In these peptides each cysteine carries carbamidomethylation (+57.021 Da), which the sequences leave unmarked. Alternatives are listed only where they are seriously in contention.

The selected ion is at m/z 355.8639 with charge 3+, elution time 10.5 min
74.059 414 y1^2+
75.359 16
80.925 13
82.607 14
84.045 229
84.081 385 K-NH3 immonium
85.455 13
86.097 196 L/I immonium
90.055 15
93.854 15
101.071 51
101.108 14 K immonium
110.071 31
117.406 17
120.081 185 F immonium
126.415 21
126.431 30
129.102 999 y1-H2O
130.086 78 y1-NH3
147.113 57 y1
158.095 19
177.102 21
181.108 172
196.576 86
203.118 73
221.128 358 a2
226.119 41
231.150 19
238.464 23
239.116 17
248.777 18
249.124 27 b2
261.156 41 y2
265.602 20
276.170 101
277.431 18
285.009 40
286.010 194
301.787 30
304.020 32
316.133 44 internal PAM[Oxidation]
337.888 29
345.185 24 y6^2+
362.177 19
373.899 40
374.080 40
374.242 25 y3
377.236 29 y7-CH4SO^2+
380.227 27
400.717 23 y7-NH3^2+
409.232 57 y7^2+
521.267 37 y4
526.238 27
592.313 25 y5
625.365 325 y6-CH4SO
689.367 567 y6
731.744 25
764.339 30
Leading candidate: TFKPAM[Oxidation]LNK
Confidence: 0.99
Elemental formula: C48H80N12O13S
Calculated monoisotopic mass: 1064.5689 Da
Mass error: +1.0 ppm
Cleavages seen: 7 of 8
Protein: 2-nitropropane dioxygenase (SMACR_03971, A0A8S8ZZX3)
Location: 192-200
Protein's organism: Sordaria macrospora

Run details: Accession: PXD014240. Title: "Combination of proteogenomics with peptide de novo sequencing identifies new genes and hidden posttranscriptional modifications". The origin of the sample is Sordaria macrospora. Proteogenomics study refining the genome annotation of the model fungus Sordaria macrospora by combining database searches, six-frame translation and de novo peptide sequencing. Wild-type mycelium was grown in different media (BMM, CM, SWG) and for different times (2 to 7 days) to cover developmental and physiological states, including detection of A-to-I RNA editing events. Proteolysis was carried out with trypsin.